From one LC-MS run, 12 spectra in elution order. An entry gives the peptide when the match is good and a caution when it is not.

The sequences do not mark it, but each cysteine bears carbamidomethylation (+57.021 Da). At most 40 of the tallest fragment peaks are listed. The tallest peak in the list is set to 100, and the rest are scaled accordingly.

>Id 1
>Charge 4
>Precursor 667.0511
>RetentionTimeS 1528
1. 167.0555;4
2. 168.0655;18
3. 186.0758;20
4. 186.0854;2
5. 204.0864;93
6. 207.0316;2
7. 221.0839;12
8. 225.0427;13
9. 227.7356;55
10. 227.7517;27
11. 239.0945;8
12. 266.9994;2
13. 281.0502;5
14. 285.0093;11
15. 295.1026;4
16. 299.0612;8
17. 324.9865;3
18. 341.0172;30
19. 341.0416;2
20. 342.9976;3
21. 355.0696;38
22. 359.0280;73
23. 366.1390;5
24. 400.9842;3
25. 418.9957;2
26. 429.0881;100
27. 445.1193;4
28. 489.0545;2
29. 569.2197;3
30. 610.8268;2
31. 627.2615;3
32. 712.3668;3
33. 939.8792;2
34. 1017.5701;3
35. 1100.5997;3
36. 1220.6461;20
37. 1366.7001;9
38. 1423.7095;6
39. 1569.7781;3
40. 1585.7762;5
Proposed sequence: unknown

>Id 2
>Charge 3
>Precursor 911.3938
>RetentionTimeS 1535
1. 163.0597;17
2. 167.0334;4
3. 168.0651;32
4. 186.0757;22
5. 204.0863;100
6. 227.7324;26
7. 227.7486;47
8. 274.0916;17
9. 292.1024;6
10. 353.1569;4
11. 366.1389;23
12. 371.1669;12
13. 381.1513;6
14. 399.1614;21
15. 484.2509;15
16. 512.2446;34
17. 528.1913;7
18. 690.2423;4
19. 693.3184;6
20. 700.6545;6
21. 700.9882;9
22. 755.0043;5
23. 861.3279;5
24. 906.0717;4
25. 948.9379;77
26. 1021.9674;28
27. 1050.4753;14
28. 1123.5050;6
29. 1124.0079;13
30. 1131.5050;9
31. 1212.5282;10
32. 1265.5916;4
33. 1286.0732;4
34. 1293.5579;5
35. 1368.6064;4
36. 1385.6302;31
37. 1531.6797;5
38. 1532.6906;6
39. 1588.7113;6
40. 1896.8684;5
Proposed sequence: unknown

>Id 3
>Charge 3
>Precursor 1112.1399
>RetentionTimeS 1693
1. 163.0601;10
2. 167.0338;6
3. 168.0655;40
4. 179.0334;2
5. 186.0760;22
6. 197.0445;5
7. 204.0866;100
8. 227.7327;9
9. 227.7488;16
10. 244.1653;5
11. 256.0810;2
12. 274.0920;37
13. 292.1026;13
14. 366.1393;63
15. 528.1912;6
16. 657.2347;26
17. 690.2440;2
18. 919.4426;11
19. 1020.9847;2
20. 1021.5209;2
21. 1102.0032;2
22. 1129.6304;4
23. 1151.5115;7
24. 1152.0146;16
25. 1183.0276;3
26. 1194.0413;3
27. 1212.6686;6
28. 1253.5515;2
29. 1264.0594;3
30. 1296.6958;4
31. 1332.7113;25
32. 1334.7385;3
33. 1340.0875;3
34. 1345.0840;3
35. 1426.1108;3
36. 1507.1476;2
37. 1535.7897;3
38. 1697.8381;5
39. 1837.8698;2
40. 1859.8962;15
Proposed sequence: none found

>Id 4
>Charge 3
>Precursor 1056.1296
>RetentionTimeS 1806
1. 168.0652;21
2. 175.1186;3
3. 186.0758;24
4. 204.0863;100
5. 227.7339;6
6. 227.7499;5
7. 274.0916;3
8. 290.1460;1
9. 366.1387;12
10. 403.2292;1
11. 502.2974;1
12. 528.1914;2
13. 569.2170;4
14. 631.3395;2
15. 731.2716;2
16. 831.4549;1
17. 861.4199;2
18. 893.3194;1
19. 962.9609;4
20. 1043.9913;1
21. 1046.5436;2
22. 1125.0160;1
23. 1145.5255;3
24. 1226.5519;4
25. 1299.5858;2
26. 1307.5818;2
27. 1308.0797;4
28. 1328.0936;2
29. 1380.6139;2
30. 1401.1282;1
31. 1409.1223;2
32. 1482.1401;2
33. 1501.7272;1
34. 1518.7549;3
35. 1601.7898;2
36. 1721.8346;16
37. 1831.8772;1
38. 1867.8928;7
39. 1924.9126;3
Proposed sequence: VQN[Glycan:HexNAc5Hex3Fuc1]MSQSIEVLDR (prob. 90%)
PTMs: an N-glycan of composition HexNAc5Hex3Fuc1 on N3; Formula: C126H212N24O67S; Calculated monoisotopic mass: 3165.3640 Da; Precursor mass error: +0.9 ppm; Bonds covered: 7 of 12; Order not fixed by the main ion series: V1-M4, S5-Q6, S7-I8
Assignments:
y1: 175.1186
y2: 290.1460
y3: 403.2292
y4: 502.2974
y5: 631.3395
y7: 831.4549
y9: 1046.5436
HexNAc-2H2O: 168.0652
HexNAc-H2O: 186.0758
HexNAc: 204.0863
HexHexNAc: 366.1387
Hex2HexNAc: 528.1914
Y1^2: 861.4199
Y2^2: 962.9609
Y3^2: 1043.9913
Y4^2: 1125.0160
Y0: 1518.7549
Y1: 1721.8346
Y1+Fuc: 1867.8928
Y2: 1924.9126

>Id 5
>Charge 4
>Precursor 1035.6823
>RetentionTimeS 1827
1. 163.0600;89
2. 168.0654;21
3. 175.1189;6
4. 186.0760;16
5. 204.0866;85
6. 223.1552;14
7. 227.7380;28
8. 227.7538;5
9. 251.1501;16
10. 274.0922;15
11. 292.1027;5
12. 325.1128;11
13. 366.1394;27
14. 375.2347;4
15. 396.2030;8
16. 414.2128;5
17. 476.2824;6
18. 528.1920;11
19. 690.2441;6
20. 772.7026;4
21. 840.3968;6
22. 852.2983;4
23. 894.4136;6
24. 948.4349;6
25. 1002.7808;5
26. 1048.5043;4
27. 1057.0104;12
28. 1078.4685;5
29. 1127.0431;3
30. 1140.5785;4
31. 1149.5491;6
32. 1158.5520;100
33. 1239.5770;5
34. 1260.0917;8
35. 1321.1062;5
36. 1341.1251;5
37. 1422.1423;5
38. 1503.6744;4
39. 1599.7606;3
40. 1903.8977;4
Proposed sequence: HLYTTTGGETDFTNVTSLR carrying about 2027 Da of N-glycan of unsettled composition (prob. 90%)
Assignments:
y1: 175.1189
y3: 375.2347
y4: 476.2824
b2: 251.1501
b3: 414.2128
b3-18: 396.2030
a2: 223.1552
HexNAc-2H2O: 168.0654
HexNAc-H2O: 186.0760
HexNAc: 204.0866
HexHexNAc: 366.1394
Hex2HexNAc: 528.1920
Y1^3: 772.7026
Y2^3: 840.3968
Y3^3: 894.4136
Y4^3: 948.4349
Y0^2: 1057.0104
Y1^2: 1158.5520
Y2^2: 1260.0917
Y3^2: 1341.1251
Y4^2: 1422.1423

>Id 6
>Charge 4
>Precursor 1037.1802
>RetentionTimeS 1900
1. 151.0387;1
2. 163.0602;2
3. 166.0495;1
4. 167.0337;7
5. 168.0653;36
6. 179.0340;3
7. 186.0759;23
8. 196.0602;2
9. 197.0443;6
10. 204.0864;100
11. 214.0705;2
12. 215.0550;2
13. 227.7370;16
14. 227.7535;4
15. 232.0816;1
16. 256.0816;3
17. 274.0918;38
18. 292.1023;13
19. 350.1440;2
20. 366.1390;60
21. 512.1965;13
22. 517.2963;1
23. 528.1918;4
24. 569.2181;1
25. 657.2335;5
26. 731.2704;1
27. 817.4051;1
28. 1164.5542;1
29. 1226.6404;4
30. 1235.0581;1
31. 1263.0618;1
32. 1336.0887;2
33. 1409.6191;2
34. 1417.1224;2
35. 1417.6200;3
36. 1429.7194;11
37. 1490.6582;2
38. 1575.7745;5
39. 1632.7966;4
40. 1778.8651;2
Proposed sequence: not identified

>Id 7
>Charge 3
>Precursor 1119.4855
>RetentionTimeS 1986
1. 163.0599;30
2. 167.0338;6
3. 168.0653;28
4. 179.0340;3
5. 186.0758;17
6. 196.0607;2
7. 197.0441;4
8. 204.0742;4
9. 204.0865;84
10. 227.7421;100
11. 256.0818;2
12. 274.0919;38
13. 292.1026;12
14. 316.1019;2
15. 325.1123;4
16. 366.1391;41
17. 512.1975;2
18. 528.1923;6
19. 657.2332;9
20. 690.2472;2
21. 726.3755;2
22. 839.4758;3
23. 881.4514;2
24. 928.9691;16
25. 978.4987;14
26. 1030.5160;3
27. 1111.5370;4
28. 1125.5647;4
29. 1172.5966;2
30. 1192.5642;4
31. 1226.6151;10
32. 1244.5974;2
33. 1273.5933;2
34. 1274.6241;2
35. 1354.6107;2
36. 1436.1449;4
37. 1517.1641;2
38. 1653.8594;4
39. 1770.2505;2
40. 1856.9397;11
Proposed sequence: LTNVTFPTGQVSSFR with an N-glycan of about 1703 Da, composition not settled (prob. 90%)
Assignments:
y8: 881.4514
y9: 978.4987
y10: 1125.5647
y11: 1226.6151
HexNAc-2H2O: 168.0653
HexNAc-H2O: 186.0758
HexNAc: 204.0865
HexHexNAc: 366.1391
Hex2HexNAc: 528.1923
Y1^2: 928.9691
Y2^2: 1030.5160
Y3^2: 1111.5370
Y4^2: 1192.5642
Y5^2: 1273.5933
Y0: 1653.8594
Y1: 1856.9397

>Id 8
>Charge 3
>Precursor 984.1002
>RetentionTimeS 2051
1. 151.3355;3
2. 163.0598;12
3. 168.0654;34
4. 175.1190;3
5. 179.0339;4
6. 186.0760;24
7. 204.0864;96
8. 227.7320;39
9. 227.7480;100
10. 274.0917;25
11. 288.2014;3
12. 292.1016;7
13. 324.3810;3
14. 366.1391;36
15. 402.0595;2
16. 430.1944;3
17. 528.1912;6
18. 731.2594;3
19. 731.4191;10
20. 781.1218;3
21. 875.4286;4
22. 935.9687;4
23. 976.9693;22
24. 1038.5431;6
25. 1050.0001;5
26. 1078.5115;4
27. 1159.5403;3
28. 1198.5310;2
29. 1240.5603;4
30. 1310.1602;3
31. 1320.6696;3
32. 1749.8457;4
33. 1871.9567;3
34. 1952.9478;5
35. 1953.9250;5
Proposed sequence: SDLNPANGSYPFQALR with an N-glycan of about 1200 Da, composition not settled (prob. 90%)
Assignments:
y1: 175.1190
y2: 288.2014
y6: 731.4191
y9: 1038.5431
y12: 1320.6696
b4: 430.1944
HexNAc-2H2O: 168.0654
HexNAc-H2O: 186.0760
HexNAc: 204.0864
HexHexNAc: 366.1391
Hex2HexNAc: 528.1912
Y0^2: 875.4286
Y1^2: 976.9693
Y1+Fuc^2: 1050.0001
Y2^2: 1078.5115
Y3^2: 1159.5403
Y4^2: 1240.5603
Y0: 1749.8457
Y1: 1952.9478

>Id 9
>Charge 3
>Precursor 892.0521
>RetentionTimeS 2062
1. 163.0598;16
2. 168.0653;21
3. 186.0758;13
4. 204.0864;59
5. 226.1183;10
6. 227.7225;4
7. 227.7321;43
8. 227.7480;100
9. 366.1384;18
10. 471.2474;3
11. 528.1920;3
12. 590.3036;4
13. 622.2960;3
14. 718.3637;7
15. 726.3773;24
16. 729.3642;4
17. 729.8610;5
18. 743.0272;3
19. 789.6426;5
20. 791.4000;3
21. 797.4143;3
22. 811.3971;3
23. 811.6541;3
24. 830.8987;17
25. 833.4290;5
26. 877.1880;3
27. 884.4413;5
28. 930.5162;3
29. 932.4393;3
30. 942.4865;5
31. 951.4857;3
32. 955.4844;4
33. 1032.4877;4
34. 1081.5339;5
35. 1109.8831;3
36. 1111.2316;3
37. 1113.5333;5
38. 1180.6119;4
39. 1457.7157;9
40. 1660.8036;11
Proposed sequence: N[Glycan:HexNAc2Hex5]YSYVLQWTQR (prob. 90%)
PTMs: an N-glycan of composition HexNAc2Hex5 on N1; Formula: C113H172N20O54; Calculated monoisotopic mass: 2673.1328 Da; Precursor mass error: +0.6 ppm; Bonds covered: 4 of 10; Order not fixed by the main ion series: N1-Y2, S3-Y4, V5-L6, W8-R11
Assignments:
y4: 590.3036
y5: 718.3637
y7: 930.5162
y9: 1180.6119
HexNAc-2H2O: 168.0653
HexNAc-H2O: 186.0758
HexNAc: 204.0864
HexHexNAc: 366.1384
Hex2HexNAc: 528.1920
Y0^2: 729.3642
Y1^2: 830.8987
Y2^2: 932.4393
Y0: 1457.7157
Y1: 1660.8036
Y0^2+i: 729.8610

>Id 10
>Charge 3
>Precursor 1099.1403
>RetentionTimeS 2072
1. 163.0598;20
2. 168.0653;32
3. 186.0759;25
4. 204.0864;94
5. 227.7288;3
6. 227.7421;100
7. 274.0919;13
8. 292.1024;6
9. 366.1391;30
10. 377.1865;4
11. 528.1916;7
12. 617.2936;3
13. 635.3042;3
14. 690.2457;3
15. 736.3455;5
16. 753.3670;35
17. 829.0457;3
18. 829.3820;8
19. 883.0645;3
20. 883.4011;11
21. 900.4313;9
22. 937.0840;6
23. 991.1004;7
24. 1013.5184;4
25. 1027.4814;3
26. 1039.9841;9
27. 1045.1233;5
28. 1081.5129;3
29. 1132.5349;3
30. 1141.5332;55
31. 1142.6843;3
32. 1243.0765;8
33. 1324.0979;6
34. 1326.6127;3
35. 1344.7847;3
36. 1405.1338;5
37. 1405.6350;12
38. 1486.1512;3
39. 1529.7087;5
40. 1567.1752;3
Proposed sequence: LDDKYTNESLFPGYNFR, glycosylated (about 1216 Da of glycan, composition uncertain) (prob. 90%)
Assignments:
y6: 753.3670
y6^2: 377.1865
y7: 900.4313
y8: 1013.5184
b5: 635.3042
b6: 736.3455
b11: 1326.6127
y7-17: 883.4011
b5-18: 617.2936
HexNAc-2H2O: 168.0653
HexNAc-H2O: 186.0759
HexNAc: 204.0864
HexHexNAc: 366.1391
Hex2HexNAc: 528.1916
Y2^3: 829.0457
Y3^3: 883.0645
Y4^3: 937.0840
Y5^3: 991.1004
Y0^2: 1039.9841
Y1^2: 1141.5332
Y2^2: 1243.0765
Y3^2: 1324.0979
Y4^2: 1405.1338
Y5^2: 1486.1512
Y2^3+i: 829.3820
Y4^2+i: 1405.6350

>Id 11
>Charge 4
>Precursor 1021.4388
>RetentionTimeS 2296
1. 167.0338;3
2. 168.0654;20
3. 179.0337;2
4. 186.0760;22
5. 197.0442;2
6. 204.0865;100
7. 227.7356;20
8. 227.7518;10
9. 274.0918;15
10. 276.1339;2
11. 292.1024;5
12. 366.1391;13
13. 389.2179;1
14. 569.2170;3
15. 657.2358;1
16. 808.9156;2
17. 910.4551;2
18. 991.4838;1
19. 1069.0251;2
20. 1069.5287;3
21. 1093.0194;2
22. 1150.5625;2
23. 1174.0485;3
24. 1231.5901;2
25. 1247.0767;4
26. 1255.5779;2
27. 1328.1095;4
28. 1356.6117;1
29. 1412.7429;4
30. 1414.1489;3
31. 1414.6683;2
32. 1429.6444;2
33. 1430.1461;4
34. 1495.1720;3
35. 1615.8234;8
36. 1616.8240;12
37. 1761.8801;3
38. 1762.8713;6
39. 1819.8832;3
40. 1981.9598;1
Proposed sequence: no peptide assigned

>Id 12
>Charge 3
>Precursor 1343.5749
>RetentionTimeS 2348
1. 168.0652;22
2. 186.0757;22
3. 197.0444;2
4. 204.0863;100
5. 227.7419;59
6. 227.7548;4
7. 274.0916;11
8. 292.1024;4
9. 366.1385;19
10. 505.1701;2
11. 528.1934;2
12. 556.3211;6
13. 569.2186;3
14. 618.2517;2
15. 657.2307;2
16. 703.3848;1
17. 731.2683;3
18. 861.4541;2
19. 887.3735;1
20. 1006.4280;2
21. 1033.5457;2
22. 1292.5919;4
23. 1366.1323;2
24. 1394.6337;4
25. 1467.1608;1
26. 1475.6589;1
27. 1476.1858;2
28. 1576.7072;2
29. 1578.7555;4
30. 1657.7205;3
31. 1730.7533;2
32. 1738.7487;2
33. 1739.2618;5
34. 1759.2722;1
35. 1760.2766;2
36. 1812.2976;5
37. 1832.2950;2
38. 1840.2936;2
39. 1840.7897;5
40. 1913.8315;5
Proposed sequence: NNM[Oxidation]EITWTPMNATSAFGPNLR, glycosylated (about 1648 Da of glycan, composition uncertain) (prob. 90%)
Assignments:
y5: 556.3211
y6: 703.3848
y8: 861.4541
y10: 1033.5457
b4: 505.1701
b5: 618.2517
b8: 1006.4280
b7-18: 887.3735
HexNAc-2H2O: 168.0652
HexNAc-H2O: 186.0757
HexNAc: 204.0863
HexHexNAc: 366.1385
Hex2HexNAc: 528.1934
Y1^2: 1292.5919
Y2+Fuc^2: 1467.1608

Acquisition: The peptides come from proteins digested with trypsin. The method of fragmentation was HCD.